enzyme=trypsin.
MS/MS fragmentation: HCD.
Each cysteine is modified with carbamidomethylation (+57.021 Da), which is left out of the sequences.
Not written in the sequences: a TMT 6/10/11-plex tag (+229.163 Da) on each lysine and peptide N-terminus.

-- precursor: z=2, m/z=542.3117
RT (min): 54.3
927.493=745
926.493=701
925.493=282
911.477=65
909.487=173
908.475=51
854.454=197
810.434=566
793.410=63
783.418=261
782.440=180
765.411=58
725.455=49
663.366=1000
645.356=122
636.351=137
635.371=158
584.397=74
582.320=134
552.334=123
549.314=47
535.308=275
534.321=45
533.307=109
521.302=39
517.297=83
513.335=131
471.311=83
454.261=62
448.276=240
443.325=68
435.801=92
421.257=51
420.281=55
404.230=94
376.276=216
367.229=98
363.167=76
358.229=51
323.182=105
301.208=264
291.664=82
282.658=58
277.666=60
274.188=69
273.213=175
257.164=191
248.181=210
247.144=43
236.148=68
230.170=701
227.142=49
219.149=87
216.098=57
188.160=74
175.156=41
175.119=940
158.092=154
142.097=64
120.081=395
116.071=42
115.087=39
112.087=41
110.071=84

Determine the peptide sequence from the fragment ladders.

The precursor sits at m/z 542.3117 with charge 2+, so the neutral mass is 1082.609 Da.

The y ladder begins at 19.018 (water plus a proton) and is read from the C-terminus:
y1 175.119: +156.101 = R
y2 274.188: +99.069 = V
y3 421.257: +147.069 = F
y4 549.314: +128.057 = Q
y5 636.351: +87.037 = S
y6 783.418: +147.067 = F
Remainder from the last y ion to MH+: 300.20 = A with the terminal +229.16

b ladder from the N-terminus, baseline proton = 1.007:
b1 301.208: +300.201 = A with the terminal +229.16
b2 448.276: +147.068 = F
b3 535.308: +87.032 = S
b4 663.366: +128.058 = Q
b5 810.434: +147.068 = F
Beyond the last b ion, up to the whole peptide (MH+, less water): 255.17 = a gap that fits R + V (order open)

The matched sequence, AFSQFVR, has a theoretical mass of 1082.608 Da.

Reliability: 99%
Assigned peaks: 112.087 = immonium R-17, 120.081 = immonium F, 158.092 = y1-17, 175.119 = y1, 216.098 = int SQ, 219.149 = int FV-28, 230.170 = tag ion, 247.144 = int FV, 257.164 = y2-17, 273.213 = a1, 274.188 = y2, 301.208 = b1, 363.167 = int FSQ, 404.230 = y3-17, 420.281 = a2, 421.257 = y3, 448.276 = b2, 517.297 = b3-18, 533.307 = precursor-18^2, 535.308 = b3, 549.314 = y4, 635.371 = a4, 636.351 = y5, 645.356 = b4-18, 663.366 = b4, 765.411 = y6-18, 782.440 = a5, 783.418 = y6, 793.410 = b5-17, 810.434 = b5